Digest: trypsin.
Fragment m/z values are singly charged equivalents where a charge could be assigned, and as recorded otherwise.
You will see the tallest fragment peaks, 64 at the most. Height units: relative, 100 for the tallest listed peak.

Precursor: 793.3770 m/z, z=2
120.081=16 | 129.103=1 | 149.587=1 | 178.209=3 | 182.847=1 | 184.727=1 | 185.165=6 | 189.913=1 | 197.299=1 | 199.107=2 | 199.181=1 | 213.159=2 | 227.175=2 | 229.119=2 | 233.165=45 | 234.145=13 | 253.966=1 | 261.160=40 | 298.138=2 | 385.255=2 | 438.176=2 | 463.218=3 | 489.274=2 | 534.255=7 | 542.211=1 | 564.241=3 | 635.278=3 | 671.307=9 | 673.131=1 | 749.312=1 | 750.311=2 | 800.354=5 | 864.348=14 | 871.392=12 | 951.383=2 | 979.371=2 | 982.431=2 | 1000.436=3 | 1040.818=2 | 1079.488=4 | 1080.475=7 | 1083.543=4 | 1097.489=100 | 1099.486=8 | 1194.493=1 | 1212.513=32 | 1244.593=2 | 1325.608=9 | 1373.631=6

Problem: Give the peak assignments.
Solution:
120.081  immonium F
129.103  y1-H2O
199.181  int(LI-CO)
227.175  int(LI)
229.119  int(ID)
233.165  a2
234.145  y2
261.160  b2
298.138  int(PEA)
438.176  int(HAND)
463.218  y4
489.274  b4
534.255  y5
564.241  int(PEAEH)
635.278  int(PEAEHA)
671.307  y6
800.354  y7
871.392  y8
982.431  y9-H2O
1000.436  y9
1079.488  y10-H2O
1080.475  y10-NH3
1097.489  y10
1194.493  y11-H2O
1212.513  y11
1325.608  y12

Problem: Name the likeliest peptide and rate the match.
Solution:
#1 FLIDPEAEHANDSK - very strong

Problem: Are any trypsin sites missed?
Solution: There are none.